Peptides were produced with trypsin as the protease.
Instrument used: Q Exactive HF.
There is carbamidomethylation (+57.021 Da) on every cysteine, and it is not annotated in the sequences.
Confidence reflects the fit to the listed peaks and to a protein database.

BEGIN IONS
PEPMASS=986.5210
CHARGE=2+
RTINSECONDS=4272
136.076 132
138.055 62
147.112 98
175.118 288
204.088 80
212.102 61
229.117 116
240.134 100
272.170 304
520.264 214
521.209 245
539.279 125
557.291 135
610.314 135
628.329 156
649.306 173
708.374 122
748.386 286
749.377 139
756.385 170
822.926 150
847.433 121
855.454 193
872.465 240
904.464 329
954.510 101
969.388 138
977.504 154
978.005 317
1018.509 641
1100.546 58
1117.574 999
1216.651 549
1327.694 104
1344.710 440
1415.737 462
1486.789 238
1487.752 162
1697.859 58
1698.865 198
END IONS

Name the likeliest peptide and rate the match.
LDVGTAAQVVNGVVEGCKR (99%)

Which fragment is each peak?
1117.574 y10, 1018.509 y9, 1216.651 y11, 1415.737 y13, 1344.710 y12, 904.464 y8, 978.005 p-NH3++, 175.118 y1, 872.465 y17++, 520.264 y4, 855.454 b9, 649.306 y5, 756.385 b8, 628.329 b7, 977.504 p-H2O++, 822.926 y16++, 610.314 b7-H2O, 557.291 b6, 539.279 b6-H2O, 708.374 y13++, 229.117 b2, 1100.546 y10-NH3

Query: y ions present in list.
y1, y4, y5, y8, y9, y10, y11, y12, y13, y16 and y17.

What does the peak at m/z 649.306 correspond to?
The signal at m/z 649.306 is annotated y5: the last 5 residues (EGCKR), charge 1+.